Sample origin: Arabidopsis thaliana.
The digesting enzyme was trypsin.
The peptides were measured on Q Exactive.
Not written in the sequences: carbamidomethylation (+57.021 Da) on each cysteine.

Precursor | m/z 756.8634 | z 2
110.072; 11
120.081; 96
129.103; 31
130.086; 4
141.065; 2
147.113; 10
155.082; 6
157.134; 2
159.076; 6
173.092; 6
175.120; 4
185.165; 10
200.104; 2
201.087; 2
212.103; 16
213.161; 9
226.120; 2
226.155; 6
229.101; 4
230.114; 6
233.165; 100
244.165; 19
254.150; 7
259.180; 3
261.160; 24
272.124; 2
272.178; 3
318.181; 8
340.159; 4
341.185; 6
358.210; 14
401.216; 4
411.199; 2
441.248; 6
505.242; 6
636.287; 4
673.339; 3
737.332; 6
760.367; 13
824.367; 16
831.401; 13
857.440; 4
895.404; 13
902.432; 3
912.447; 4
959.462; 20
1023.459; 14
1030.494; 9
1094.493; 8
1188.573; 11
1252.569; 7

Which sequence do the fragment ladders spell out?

For precursor m/z 756.8634 and charge 2+: neutral mass 1511.712 Da.

Start at 19.018 (water plus a proton) and follow the y series from the C-terminus:
y1 147.113: +128.095 = K
y2 244.165: +97.052 = P
y3 358.210: +114.045 = N
y4 505.242: +147.032 = M(+15.99)
y5 636.287: +131.045 = M
y6 737.332: +101.045 = T
y7 824.367: +87.035 = S
y8 895.404: +71.037 = A
y(n) 1023.459: +128.055 = perhaps Q, or A + G (order unknown)
y(n) 1094.493: +71.034 = A
y(n) 1252.569: +158.076 = perhaps A + S, or G + T (order unknown)
Step from the last y ion to MH+: 260.15 = perhaps F + L/I (order unknown)

For the b series, read from the N-terminus and start from a proton (1.007):
b2 261.160: +260.153 = perhaps F + L/I (order unknown)
b3 318.181: +57.021 = G

Given the precursor mass, the b ion at 318.181 and the y ion at 1094.493 break bonds that are 101.05 apart: T

Together the steps give {260.153}GTA{128.055}ASTMM[Oxidation]NPK, with each open stretch written as its mass.

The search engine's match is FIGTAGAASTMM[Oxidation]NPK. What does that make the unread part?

FI weighs 260.152, for the gap of 260.153.
GA weighs 128.059, for the gap of 128.055.
Peptide mass: 1511.711 Da (calculated).

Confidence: fairly confident
Competing matches: FIGTAGAASTM[Oxidation]MNPK (doubtful)
Assignments, taking the likeliest candidate: 120.08 [F immonium] | 129.10 [y1-H2O] | 130.09 [y1-NH3] | 141.07 [internal GT-H2O] | 147.11 [y1] | 155.08 [internal TA-H2O] | 159.08 [internal GT] | 173.09 [internal TA] | 200.10 [internal AGA] | 212.10 [internal NP] | 226.16 [y2-H2O] | 230.11 [internal GTA] | 233.17 [a2] | 244.17 [y2] | 261.16 [b2] | 318.18 [b3] | 341.19 [y3-NH3] | 358.21 [y3] | 401.22 [b4-H2O] | 441.25 [y4-CH4SO] | 505.24 [y4] | 636.29 [y5] | 737.33 [y6] | 760.37 [y7-CH4SO] | 824.37 [y7] | 831.40 [y8-CH4SO] | 895.40 [y8] | 959.46 [y10-CH4SO] | 1023.46 [y10] | 1030.49 [y11-CH4SO] | 1094.49 [y11] | 1188.57 [y13-CH4SO] | 1252.57 [y13]